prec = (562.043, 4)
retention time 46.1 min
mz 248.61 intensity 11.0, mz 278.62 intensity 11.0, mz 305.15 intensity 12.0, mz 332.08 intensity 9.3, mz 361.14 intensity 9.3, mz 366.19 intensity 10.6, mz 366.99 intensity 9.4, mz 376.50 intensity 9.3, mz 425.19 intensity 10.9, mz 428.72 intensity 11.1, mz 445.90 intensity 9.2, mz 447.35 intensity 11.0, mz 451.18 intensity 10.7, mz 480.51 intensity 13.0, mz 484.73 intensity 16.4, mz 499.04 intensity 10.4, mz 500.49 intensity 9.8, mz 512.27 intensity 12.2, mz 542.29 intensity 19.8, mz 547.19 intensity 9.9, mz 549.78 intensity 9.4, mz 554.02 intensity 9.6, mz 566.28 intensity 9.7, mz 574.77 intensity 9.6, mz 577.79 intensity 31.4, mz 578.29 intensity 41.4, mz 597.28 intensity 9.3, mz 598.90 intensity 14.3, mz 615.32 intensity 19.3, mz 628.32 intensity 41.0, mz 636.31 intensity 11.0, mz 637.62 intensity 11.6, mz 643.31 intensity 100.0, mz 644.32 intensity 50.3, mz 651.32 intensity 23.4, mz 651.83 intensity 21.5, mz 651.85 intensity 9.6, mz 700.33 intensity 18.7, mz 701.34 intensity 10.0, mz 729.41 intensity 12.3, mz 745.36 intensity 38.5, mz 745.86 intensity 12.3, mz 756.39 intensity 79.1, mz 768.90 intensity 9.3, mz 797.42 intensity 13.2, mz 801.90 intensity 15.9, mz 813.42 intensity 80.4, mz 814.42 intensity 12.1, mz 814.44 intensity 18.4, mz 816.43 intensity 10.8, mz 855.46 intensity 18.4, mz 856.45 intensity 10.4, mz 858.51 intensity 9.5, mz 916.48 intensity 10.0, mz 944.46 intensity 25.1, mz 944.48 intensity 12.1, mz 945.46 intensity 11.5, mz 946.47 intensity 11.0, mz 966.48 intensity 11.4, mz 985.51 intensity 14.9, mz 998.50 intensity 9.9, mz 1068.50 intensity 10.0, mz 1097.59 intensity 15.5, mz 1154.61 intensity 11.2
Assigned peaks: y3+ +TGK = 305.15, y6+ +SHV = 628.32, y8+ +VQ = 855.46, y10+ +LE = 1097.59, y10++ = 549.78, y11+ +G = 1154.61, y11++ = 578.29, y12++ +F = 651.32, y15++ +IGM = 801.90, b5+ = 512.27, b6+ +M = 643.31, b8+ +IG = 813.42, b9+ +M = 944.46, b11++ +FG = 574.77, y9-H2O+ = 966.48, a9+ = 916.48, y14++ or b14++ = 745.36, y7+ or b7+ = 756.39, b6+ isotope = 644.32, b8+ isotope = 814.42, y8+ isotope = 856.45
Peptide: NGRLAMIGMFGLEVQSHVTGK, 99%
Calculated monoisotopic mass: 2244.1507 Da | Cleavages seen: 9 of 20 | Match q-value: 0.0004 | Neutral mass: 2244.143 Da | Residues the ladder does not order: N1-A5, I7-G8, L12-E13, V14-Q15, S16-V18, T19-K21

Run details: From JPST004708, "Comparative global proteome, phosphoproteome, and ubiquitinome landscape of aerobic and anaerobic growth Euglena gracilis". This sample is of Euglena gracilis origin. Sample conditions: strain: NIES-48; material: cells; treatment: aerobic; medium: nitrogen-free modified Cramer-Myers medium pH 3.5; extract: K-epsilon-GG ubiquitin remnant peptide enrichment; method: timsTOF HT, 60 min gradient, DDA. Protein digestion was performed with trypsin. Expect fragment mass errors of up to 0.5 m/z.